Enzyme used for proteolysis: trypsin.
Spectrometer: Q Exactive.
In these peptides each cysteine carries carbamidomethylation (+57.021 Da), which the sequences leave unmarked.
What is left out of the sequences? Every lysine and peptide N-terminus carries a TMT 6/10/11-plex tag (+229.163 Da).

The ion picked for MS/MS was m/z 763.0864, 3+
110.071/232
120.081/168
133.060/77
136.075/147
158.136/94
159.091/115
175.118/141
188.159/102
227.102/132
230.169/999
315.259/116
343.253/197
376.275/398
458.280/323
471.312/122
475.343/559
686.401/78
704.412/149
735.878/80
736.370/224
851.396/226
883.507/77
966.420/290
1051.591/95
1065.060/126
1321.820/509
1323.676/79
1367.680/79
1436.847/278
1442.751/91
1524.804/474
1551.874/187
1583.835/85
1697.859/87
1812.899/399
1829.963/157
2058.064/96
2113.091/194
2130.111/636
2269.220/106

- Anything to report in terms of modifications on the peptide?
  No, nothing to report.

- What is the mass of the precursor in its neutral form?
  2286.237 Da, i.e. (m/z − 1.00728) × 3.

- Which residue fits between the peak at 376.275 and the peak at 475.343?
  Observed difference: 99.068. Matching residue: valine (V). Residue mass: 99.068.

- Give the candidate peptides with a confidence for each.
  LDYDDDKFLNDVK, firm, 99%

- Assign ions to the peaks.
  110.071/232 ?
120.081/168 Imm-F
133.060/77 ?
136.075/147 Imm-Y
158.136/94 ?
159.091/115 ?
175.118/141 ?
188.159/102 ?
227.102/132 ?
230.169/999 intact tag
315.259/116 a1
343.253/197 b1
376.275/398 y1
458.280/323 b2
471.312/122 ?
475.343/559 y2
686.401/78 y4-H2O
704.412/149 y4
735.878/80 b8++
736.370/224 b4
851.396/226 b5
883.507/77 ?
966.420/290 b6
1051.591/95 ?
1065.060/126 ?
1321.820/509 y7
1323.676/79 b7
1367.680/79 ?
1436.847/278 y8
1442.751/91 ?
1524.804/474 ?
1551.874/187 y9
1583.835/85 b9
1697.859/87 b10
1812.899/399 b11
1829.963/157 y11
2058.064/96 ?
2113.091/194 ?
2130.111/636 ?
2269.220/106 ?